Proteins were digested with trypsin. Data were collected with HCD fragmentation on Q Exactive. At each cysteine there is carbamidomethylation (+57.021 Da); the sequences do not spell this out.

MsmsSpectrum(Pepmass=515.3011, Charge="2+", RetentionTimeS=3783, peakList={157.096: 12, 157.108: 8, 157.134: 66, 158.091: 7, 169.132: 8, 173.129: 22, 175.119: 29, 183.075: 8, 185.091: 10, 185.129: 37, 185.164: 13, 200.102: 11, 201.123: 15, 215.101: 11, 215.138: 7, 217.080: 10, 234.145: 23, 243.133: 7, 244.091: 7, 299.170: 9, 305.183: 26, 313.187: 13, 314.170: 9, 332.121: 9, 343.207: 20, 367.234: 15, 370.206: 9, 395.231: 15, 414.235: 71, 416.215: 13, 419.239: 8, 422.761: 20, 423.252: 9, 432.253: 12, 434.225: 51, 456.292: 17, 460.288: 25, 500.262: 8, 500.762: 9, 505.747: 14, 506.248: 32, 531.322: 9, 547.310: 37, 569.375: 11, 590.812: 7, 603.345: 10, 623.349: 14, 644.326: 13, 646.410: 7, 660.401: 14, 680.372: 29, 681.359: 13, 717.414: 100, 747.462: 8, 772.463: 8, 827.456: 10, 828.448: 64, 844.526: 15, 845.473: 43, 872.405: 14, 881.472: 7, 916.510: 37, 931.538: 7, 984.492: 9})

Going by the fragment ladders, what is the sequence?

The precursor at m/z 515.3011 with charge 2+ has a neutral mass of 1028.588 Da.

y ions: C-terminus first, starting mass water plus a proton (19.018):
y2 234.145: +215.127 = a gap consistent with K + S
y3 305.183: +71.038 = A
y4 434.225: +129.042 = E
y5 547.310: +113.085 = L/I
y7 717.414: +170.104 = a gap consistent with A + V, or G + L/I
y8 845.473: +128.059 = Q
y9 916.510: +71.037 = A
Between the last y ion and the whole peptide (MH+): 113.08 = L/I

b ions, from the N-terminus, starting at a proton (1.007):
b2 185.129: +184.122 = a gap consistent with A + L/I
b3 313.187: +128.058 = Q
b4 370.206: +57.019 = G

The complement of y 547.310 lies 113.09 from b 370.206: L/I

What the steps support is LAQGLLEA[215.127]; they leave the rest open. L = Leu or Ile.

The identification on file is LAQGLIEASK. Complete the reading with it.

The gap of 215.127 is SK, calculated 215.127.
Its calculated mass is 1028.587 Da, and the precursor gives 1028.588.

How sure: 0.99
Peak identities: 234.145 -> y2, 305.183 -> y3, 434.225 -> y4, 547.310 -> y5, 717.414 -> y7, 845.473 -> y8, 916.510 -> y9, 185.129 -> b2, 313.187 -> b3, 370.206 -> b4, 416.215 -> y4-H2O, 827.456 -> y8-H2O, 828.448 -> y8-NH3, 414.235 -> y8-H2O^2+, 157.134 -> a2, 200.102 -> internal-AQ, 215.138 -> internal-IE-CO, 243.133 -> internal-IE, 299.170 -> internal-QGL, 314.170 -> internal-IEA